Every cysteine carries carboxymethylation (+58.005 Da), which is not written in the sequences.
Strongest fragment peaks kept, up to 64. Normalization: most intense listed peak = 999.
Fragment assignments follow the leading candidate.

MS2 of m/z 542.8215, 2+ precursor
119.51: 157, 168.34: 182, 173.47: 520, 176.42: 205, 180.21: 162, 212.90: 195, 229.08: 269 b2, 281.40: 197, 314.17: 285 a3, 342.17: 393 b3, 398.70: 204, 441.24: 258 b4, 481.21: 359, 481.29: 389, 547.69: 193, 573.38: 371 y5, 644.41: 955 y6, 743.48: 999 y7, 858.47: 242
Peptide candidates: {"[Formyl]-EAIVAALLTR": "tentative"}
Neutral mass: 1083.628 Da

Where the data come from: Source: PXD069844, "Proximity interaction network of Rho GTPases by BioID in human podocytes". Organism: Homo sapiens. Sample conditions: material: immortalized podocytes, streptavidin pulldown. Digest: trypsin. Data were collected on Orbitrap Fusion.